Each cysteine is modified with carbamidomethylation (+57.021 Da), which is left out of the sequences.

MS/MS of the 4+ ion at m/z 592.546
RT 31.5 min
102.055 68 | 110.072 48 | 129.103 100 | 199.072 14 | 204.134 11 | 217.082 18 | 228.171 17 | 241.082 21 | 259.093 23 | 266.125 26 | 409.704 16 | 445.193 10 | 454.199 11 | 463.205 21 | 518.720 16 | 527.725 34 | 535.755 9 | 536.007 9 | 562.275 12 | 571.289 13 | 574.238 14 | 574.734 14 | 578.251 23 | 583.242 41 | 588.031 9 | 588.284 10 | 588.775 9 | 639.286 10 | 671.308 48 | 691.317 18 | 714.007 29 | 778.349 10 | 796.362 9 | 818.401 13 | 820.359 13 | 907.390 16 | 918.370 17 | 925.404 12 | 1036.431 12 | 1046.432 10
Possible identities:
1. VKKPFKNTM(+15.99)GGESEGGGGKEEGK (confidence 90%)
Modifications: oxidation on M9
Monoisotopic mass: 2366.1536 Da
Cleavages seen: 6 of 22
Precursor neutral mass: 2366.155 Da
Residues whose order the peaks leave open: V1-K2, P4-K6, N7-M9, G10-E14, G15-E21, G22-K23
Fragment assignments: 204.134 y2 +GK; 818.401 y9; 409.704 y9²⁺; 639.286 y14²⁺; 820.359 y17²⁺ +NTM(+15.99); 671.308 y20³⁺ +PFK; 714.007 y21³⁺ +K; 535.755 y21⁴⁺; 228.171 b2 +VK; 129.103 y1-H2O; 445.193 y4-NH3; 588.284 parent-NH3⁴⁺; 102.055 immonium E; 536.007 y21⁴⁺ isotope

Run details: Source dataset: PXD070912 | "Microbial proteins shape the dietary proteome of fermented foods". Recorded for this sample: material: tempeh; extract: SDS lysate, S-Trap tryptic peptides. Digestion was done with trypsin. Instrument: Orbitrap Exploris 480; fragmentation: HCD.